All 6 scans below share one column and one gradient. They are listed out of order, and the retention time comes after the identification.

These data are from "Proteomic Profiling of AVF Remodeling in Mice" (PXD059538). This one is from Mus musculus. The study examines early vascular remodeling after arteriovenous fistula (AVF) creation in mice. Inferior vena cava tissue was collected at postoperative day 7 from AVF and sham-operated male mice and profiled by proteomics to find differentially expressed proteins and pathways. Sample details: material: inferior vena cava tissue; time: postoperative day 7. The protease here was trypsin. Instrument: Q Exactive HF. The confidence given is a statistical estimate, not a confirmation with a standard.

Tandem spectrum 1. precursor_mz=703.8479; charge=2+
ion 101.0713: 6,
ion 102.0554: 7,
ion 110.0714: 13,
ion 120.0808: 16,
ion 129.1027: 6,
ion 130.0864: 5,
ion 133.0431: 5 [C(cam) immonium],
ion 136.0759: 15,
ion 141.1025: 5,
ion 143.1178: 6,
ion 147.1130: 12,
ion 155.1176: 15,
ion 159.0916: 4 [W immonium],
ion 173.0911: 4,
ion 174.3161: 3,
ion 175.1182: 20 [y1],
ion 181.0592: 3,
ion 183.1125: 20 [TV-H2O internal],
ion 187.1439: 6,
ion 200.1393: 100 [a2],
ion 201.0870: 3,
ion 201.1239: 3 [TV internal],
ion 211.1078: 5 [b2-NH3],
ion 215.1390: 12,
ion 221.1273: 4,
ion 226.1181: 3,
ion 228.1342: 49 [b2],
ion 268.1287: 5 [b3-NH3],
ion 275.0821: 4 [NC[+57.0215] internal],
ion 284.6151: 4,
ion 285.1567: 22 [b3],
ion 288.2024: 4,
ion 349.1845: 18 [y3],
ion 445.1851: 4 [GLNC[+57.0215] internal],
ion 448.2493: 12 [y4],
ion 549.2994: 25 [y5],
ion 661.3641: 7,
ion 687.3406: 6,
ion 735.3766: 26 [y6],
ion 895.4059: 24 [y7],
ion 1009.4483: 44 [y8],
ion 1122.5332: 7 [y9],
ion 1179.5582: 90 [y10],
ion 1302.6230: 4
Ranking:
1) NIGLNC[+57.0215]WTVSSR | firm, 99%
Eluted at 99.4 min

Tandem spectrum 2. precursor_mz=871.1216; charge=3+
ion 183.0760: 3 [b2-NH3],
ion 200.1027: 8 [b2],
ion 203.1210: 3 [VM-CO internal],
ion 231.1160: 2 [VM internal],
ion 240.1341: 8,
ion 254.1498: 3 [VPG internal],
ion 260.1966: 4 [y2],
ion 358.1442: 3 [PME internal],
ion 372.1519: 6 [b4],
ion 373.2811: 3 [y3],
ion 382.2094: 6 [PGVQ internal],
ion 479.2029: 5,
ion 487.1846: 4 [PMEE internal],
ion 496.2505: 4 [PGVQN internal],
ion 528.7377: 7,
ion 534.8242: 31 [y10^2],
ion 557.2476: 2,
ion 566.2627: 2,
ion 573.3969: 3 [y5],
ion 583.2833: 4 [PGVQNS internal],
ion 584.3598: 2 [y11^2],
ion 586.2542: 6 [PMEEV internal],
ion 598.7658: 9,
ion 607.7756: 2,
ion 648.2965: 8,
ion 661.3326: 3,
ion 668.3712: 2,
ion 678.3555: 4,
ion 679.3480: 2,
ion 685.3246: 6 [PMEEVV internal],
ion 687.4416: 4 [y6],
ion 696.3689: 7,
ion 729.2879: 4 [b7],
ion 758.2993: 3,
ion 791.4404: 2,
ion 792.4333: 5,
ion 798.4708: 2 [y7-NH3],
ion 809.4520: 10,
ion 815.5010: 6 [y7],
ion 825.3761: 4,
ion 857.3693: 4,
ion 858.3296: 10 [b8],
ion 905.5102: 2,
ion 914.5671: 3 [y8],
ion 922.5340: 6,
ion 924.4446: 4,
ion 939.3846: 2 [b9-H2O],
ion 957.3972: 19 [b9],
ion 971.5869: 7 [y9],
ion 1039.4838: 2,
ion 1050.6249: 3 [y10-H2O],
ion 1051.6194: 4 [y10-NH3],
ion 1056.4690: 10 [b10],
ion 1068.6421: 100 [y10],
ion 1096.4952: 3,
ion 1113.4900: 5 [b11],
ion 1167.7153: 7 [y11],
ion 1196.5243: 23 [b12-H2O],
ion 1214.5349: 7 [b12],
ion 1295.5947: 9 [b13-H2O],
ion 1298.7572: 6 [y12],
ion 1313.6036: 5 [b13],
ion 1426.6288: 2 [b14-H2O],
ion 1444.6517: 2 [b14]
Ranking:
1) AQGDPMEEVVGTVMVPGVQNSLLLK | firm, 99%
Eluted at 158.7 min

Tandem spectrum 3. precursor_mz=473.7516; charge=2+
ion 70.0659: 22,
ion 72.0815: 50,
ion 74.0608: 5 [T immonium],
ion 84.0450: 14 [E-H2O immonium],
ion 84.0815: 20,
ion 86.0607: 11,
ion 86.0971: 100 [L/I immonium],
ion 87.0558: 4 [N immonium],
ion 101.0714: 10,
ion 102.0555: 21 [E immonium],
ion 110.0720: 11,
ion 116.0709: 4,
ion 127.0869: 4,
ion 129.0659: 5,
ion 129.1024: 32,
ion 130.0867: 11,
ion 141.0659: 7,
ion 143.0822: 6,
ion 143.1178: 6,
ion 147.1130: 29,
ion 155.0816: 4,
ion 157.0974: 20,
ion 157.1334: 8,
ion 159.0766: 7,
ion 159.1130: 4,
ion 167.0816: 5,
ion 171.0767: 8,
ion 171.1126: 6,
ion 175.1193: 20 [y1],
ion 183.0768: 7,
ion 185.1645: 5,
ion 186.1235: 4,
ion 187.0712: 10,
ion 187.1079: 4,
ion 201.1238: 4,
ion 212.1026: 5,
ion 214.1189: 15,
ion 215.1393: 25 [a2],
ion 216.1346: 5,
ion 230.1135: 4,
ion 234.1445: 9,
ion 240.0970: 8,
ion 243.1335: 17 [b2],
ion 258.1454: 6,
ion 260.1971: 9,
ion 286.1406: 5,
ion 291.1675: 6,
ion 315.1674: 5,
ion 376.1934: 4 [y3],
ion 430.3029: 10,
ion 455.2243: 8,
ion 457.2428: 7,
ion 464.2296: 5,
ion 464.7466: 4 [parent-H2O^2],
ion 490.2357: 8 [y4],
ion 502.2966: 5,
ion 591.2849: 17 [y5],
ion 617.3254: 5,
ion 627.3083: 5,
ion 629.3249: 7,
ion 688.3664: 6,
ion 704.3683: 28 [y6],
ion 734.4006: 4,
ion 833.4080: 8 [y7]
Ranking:
1) LELTNSNR | firm, 99%
Eluted at 35.9 min

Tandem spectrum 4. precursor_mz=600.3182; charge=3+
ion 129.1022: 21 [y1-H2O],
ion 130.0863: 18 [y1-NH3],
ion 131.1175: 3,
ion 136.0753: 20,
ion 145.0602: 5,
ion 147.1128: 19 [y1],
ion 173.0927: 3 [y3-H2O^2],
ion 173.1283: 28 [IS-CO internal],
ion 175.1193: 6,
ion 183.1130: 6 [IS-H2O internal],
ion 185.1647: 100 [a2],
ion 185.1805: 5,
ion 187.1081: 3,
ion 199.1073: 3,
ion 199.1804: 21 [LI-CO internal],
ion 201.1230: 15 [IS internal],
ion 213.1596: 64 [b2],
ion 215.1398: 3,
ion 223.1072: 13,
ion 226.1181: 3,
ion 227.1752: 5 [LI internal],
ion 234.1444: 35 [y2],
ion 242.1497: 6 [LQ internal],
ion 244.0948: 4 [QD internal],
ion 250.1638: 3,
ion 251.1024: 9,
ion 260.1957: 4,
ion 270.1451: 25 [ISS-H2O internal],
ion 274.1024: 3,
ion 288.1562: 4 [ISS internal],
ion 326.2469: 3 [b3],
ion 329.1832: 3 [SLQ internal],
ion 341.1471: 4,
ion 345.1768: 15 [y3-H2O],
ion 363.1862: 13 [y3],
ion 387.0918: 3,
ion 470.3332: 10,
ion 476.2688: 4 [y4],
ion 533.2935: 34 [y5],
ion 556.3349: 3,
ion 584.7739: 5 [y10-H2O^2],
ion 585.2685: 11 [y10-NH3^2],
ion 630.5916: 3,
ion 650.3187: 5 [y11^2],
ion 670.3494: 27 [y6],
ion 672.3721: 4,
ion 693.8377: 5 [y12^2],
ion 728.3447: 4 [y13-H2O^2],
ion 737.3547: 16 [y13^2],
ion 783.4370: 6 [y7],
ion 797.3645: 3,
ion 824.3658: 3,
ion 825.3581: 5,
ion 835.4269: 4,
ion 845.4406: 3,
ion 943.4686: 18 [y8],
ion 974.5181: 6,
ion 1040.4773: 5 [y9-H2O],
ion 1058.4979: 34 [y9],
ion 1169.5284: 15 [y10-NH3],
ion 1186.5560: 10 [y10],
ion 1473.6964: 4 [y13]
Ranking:
1) VLISSLQDC[+57.0215]LHGIESK | firm, 99%
Eluted at 117.2 min

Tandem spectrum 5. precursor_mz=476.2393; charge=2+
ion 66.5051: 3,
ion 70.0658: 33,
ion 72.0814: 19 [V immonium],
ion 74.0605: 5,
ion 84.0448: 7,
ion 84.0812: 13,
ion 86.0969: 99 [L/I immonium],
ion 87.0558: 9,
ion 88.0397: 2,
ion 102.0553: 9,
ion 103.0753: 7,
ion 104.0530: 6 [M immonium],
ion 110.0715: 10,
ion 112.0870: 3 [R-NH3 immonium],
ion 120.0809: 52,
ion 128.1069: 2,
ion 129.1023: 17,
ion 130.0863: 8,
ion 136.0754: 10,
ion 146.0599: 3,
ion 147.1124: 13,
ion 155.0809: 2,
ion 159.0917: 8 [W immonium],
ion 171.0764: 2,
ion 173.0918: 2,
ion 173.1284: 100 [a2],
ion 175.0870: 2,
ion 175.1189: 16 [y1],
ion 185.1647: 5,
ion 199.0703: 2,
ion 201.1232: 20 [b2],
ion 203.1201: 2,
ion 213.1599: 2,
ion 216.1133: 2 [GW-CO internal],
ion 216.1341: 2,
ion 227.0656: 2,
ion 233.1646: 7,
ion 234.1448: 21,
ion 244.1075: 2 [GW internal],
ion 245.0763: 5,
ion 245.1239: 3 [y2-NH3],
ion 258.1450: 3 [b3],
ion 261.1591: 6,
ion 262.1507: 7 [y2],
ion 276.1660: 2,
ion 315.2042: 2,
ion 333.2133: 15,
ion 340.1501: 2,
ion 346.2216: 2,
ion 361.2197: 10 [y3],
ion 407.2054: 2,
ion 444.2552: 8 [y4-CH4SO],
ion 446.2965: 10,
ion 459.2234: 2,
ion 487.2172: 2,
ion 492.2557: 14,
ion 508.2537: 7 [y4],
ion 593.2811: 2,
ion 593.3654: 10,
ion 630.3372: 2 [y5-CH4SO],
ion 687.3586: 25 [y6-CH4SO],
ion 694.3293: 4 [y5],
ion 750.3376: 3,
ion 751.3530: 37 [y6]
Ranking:
1) SLGWM[+15.9949]VSR | firm, 99%
Eluted at 90.2 min

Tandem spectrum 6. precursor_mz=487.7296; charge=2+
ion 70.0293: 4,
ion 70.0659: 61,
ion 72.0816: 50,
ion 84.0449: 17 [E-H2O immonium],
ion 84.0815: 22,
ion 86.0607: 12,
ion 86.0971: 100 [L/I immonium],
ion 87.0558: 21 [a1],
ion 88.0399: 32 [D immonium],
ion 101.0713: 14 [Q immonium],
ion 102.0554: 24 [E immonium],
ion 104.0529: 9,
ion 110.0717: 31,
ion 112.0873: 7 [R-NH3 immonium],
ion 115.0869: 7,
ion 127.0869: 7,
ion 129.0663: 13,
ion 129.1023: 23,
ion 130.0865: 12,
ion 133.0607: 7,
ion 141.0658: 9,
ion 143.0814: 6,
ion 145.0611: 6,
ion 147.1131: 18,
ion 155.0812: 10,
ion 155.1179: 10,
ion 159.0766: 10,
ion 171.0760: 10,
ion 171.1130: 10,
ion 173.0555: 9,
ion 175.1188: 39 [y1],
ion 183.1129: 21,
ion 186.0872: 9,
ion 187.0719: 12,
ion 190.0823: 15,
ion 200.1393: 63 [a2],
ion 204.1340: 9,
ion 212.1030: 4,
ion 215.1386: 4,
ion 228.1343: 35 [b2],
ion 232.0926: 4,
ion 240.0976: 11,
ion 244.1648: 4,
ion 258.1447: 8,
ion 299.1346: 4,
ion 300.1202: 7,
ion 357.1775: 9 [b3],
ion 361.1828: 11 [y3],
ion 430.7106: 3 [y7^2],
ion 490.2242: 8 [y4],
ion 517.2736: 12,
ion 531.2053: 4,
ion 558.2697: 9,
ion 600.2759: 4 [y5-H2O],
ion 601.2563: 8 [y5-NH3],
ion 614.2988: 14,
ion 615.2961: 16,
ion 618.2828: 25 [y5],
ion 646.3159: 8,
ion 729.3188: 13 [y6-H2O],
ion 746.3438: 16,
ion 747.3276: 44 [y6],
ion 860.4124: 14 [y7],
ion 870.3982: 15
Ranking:
1) NLEQEADR | firm, 99%
Eluted at 29.9 min